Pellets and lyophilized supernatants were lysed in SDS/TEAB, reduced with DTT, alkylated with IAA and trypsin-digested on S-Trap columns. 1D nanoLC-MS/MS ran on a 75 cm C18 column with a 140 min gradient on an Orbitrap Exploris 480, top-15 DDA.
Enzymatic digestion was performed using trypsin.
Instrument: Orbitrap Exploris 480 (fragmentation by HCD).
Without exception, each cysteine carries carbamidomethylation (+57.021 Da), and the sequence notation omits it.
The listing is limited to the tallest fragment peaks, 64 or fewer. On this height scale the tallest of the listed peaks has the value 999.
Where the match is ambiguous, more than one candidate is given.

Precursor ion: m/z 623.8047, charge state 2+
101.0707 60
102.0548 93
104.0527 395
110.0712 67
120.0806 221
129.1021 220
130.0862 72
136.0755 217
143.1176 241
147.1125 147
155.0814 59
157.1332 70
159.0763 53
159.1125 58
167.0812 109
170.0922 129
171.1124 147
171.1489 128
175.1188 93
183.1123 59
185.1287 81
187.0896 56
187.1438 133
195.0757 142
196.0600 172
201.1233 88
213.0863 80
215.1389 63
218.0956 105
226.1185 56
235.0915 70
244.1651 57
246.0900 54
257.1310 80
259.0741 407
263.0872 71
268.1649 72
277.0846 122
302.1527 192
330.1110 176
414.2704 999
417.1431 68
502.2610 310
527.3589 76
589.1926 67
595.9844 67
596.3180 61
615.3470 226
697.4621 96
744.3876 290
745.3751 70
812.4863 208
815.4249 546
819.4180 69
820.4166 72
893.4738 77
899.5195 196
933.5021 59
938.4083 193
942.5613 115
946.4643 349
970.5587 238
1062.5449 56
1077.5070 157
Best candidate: TDNPIEEMGIK (prob. 0.60) / none of these (prob. 0.40)
Peak labels:
  104.0527 imm M
  129.1021 y1-18
  147.1125 y1
  102.0548 imm E
  820.4166 y7 M+1
  130.0862 y1-17
  819.4180 y7